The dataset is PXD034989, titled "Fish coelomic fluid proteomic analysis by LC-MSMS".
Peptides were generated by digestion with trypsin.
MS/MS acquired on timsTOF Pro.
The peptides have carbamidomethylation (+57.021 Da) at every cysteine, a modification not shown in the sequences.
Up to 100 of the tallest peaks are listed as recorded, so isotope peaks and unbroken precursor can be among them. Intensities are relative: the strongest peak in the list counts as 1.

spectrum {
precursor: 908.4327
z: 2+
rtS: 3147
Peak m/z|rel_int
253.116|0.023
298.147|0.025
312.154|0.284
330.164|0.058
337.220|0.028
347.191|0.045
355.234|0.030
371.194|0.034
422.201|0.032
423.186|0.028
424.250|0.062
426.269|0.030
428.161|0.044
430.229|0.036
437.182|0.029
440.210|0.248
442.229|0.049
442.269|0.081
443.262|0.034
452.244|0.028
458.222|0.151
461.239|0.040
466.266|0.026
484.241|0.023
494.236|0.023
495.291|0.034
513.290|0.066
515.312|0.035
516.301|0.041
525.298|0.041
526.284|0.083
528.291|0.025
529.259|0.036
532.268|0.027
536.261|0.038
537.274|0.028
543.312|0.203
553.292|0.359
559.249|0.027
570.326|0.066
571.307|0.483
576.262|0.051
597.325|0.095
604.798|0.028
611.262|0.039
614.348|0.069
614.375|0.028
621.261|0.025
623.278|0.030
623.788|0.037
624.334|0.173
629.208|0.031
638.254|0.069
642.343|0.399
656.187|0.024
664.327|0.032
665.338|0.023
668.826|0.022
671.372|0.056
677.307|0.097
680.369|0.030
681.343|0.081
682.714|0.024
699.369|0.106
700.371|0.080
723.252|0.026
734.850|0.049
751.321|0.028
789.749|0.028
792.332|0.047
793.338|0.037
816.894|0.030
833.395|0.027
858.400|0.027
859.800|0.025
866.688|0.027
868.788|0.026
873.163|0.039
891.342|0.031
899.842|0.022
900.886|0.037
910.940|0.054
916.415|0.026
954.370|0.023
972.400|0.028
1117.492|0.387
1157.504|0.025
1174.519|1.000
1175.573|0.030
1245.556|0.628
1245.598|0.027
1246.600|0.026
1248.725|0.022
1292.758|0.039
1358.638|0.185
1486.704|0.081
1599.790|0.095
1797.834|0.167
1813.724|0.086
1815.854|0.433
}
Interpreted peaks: b3-18 at 312.154, b3 at 330.164, internal-LQL at 355.234, internal-LQLA at 426.269, a4 at 430.229, b4-18 at 440.210, b4 at 458.222, y4 at 461.239, a5 at 543.312, b5-18 at 553.292, y10^2 at 559.249, b5 at 571.307, y5 at 576.262, a6 at 614.348, y12^2 at 623.278, b6-18 at 624.334, b6 at 642.343, a7 at 671.372, y6 at 677.307, b7-18 at 681.343, b7 at 699.369, b7 M+1 at 700.371, y14-18^2 at 734.850, y7 at 792.332, y7 M+1 at 793.338, y10 at 1117.492, y11-17 at 1157.504, y11 at 1174.519, y12 at 1245.556, y13 at 1358.638, y14 at 1486.704, y15 at 1599.790, prec at 1815.854
Interpretation: ESLQLAGPIDDTDQEGK, 99%
Formula: C75H122N20O32
Share of listed intensity explained: 70%
Bonds covered: 10 of 16
Precursor neutral mass: 1814.851 Da
Residues the ladder does not order: E1-S2, P8-D10, Q14-K17